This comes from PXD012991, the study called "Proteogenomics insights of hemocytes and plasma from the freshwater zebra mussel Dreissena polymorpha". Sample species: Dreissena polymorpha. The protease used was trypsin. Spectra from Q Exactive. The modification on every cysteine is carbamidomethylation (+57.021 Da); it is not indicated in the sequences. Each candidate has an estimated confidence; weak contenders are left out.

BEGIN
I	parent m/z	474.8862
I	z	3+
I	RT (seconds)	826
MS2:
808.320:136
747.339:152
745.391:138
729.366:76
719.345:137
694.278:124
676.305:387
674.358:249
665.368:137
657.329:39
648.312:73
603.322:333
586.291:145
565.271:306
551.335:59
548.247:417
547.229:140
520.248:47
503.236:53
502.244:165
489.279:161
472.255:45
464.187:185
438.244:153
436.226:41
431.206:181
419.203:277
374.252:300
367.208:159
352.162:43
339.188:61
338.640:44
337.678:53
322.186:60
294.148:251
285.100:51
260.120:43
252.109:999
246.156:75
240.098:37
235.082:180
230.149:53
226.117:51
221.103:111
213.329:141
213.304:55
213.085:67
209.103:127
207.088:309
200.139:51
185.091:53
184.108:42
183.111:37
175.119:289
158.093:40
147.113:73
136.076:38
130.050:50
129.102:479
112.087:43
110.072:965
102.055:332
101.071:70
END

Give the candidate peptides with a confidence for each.
#1 HNPDTENLAHM[Oxidation]K	99%

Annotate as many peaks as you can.
* 102.055 = imm E
* 110.072 = imm H
* 129.102 = y1-H2O
* 147.113 = y1
* 230.149 = y2-CH4SO
* 235.082 = b2-NH3
* 252.109 = b2
* 294.148 = y2
* 322.186 = internal-LAH
* 338.640 = b6-H2O++
* 367.208 = y3-CH4SO
* 431.206 = y3
* 438.244 = y4-CH4SO
* 464.187 = b4
* 502.244 = y4
* 547.229 = b5-H2O
* 665.368 = y6-CH4SO
* 694.278 = b6
* 729.366 = y6
* 808.320 = b7
Further peaks fit a co-eluting peptide: RFDEQAANDKAR, charge 3, m/z 474.23; its peaks: y1 175.119, y2 246.156, y3 374.252, b3 419.203, y4 489.279, b4 548.247, y5 603.322, y6 674.358, b5 676.305, y7 745.391, b6 747.339